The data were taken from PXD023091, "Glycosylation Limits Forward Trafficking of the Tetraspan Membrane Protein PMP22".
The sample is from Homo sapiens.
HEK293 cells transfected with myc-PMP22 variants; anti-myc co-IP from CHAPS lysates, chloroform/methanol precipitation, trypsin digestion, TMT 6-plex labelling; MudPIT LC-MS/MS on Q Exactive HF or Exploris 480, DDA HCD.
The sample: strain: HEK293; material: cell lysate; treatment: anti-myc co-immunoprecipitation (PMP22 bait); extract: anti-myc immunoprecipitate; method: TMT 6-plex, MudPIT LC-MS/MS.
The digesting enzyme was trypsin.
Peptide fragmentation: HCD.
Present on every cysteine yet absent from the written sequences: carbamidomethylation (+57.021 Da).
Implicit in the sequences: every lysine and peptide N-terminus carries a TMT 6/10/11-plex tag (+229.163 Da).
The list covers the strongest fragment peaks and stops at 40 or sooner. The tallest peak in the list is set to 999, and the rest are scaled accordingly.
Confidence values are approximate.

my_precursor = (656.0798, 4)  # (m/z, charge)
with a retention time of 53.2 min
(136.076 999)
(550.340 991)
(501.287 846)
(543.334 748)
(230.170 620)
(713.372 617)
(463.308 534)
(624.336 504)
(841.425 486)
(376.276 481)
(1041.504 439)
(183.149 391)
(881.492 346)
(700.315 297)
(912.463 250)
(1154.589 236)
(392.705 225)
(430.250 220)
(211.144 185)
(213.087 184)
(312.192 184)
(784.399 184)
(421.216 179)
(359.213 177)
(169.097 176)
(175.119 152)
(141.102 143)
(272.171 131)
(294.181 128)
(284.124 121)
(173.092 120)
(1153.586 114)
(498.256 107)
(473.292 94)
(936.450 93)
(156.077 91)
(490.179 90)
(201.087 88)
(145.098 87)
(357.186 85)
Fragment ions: 376.276 y1, 463.308 y2, 550.340 y3, 881.492 y6, 359.213 b1, 430.250 b2, 501.287 b3, 713.372 b5, 784.399 b6, 841.425 b7, 912.463 b8, 1041.504 b9, 473.292 a3, 141.102 int AP-28, 145.098 int TA-28, 169.097 int AP, 173.092 int TA, 183.149 int PI-28, 201.087 int AE, 211.144 int PI, 213.087 int PD, 284.124 int APD, 294.181 int PIT-18, 312.192 int PIT, 498.256 int PITAD, 136.076 Y immonium, 230.170 tag ion
Interpretation: EAAPDAGAEPITADSDPAYSSK [99%]
Modified residues: only the fixed ones; Elemental formula: C107[13C]8H179N25[15N]2O42; Precursor mass error: -0.3 ppm; Explained intensity: 76%; Backbone bonds with an ion: 12 of 21; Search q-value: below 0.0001; Taxon: Homo sapiens; Neutral mass: 2620.290 Da; Order taken from the database: P4-D5, P10-D16, P17-Y19